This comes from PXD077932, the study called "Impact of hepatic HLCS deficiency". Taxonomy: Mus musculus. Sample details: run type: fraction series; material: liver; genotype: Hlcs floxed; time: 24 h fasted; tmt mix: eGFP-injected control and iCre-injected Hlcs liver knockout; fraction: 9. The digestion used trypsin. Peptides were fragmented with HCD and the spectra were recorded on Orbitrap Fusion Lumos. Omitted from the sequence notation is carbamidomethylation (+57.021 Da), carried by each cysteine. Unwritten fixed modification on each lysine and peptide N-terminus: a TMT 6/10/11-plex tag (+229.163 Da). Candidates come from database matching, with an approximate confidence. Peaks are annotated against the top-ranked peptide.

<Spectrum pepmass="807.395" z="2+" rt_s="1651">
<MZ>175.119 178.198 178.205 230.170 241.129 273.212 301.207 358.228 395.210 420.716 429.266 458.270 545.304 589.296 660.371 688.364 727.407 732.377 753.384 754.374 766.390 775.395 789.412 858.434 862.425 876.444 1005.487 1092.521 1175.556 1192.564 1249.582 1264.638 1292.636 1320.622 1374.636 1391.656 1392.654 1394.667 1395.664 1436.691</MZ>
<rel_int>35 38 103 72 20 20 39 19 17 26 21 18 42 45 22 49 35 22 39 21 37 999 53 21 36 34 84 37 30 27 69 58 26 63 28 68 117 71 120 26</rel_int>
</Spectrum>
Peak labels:
| m/z | ion |
|---|---|
| 175.12 | y1 +R |
| 301.21 | b1 +A |
| 358.23 | b2 +G |
| 429.27 | b3 +A |
| 589.30 | b4 +C |
| 688.36 | b5 +V |
| 789.41 | b6 +T |
| 876.44 | b7 +S |
| 1005.49 | b8 +E |
| 1092.52 | b9 +S |
| 1292.64 | b11 +TV |
| 458.27 | y4-CH4SO |
| 545.30 | y5-CH4SO |
| 862.43 | y8-CH4SO |
| 1192.56 | y11-CH4SO |
| 1249.58 | y12-CH4SO |
| 858.43 | b7-H2O |
| 1175.56 | b10-H2O |
| 273.21 | a1 |
| 660.37 | a5 |
| 1264.64 | a11 |
| 775.40 | precursor-CH4SO++ |
| 230.17 | cleaved tag |
Best candidate: AGACVTSESTVM(ox)R, very high
Modifications: oxidation on M12 | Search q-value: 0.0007 | Protein match: Protein adenylyltransferase SelO, mitochondrial (Selenoo, Q9DBC0) | Residues: 217-229 | Taxon: Mus musculus | Neutral mass: 1612.775 Da